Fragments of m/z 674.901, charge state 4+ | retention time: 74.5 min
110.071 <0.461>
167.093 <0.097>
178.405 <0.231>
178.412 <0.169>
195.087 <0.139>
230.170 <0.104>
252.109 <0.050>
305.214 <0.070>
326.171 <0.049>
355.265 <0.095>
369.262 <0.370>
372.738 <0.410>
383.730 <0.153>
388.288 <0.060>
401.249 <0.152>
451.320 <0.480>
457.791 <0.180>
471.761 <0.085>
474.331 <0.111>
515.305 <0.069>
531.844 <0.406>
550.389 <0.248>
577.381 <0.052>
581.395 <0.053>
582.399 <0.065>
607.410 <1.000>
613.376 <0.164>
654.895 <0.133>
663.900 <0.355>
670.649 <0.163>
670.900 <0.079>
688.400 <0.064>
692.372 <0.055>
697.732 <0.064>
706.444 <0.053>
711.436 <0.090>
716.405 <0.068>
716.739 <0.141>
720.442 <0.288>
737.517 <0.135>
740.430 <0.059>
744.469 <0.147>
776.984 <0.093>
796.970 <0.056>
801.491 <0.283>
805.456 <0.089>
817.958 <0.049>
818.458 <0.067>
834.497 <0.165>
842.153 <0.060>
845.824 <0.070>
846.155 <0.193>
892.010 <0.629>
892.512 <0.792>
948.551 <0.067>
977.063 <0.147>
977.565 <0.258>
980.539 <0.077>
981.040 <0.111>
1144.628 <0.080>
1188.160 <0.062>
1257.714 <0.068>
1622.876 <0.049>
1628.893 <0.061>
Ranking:
1) [+304.2071]-K[+304.2071]PIDYTILDDIGHGVK[+304.2071] [0.99]
Formula: C105[13C]21H205N23[15N]6O34
Theoretical neutral mass: 2695.5730 Da
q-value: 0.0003
From protein: Abl interactor 2 (ABI2, Q9NYB9)
Protein positions: 139-154
Organism: Homo sapiens
Precursor neutral mass: 2695.575 Da
Stretches of unproven order: P2-I3
Identified fragments:
imm. H	110.071
internal GH-CO	167.093
internal GH	195.087
internal GHG	252.109
tag ion	305.214
internal PID	326.171
b1 2+	369.262
y4 2+	372.738
y5 2+	401.249
y1	451.320
y6 2+	457.791
b3 2+	474.331
y7 2+	515.305
b4 2+	531.844
y2	550.389
y3	607.410
b5 2+	613.376
b6-H2O 2+	654.895
b6 2+	663.900
parent-NH3 4+	670.649
parent-NH3 4+ isotope	670.900
b7-H2O 2+	711.436
b14 3+	716.405
b14 3+ isotope	716.739
b7 2+	720.442
b1	737.517
y4	744.469
b8 2+	776.984
y5	801.491
y12 2+	817.958
y12 2+ isotope	818.458
b9 2+	834.497
b10 2+	892.010
b10 2+ isotope	892.512
b11 2+	948.551
b12 2+	977.063
b12 2+ isotope	977.565
y15 2+	980.539
y15 2+ isotope	981.040
y8	1144.628
y9	1257.714

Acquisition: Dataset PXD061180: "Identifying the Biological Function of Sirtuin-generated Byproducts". Species: Homo sapiens. The study asks whether O-acetyl-ADP-ribose, a byproduct of sirtuin deacetylation, and related metabolites bind proteins. HCT116 cell lysates were treated with water or each metabolite, heated over a temperature gradient, and the soluble proteome was quantified in one TMTpro multiplex using a proteome integral solubility (PISA) assay. The runs are basic reversed-phase fractions of that single multiplex. Digested with trypsin. Measured on Orbitrap Fusion Lumos (HCD).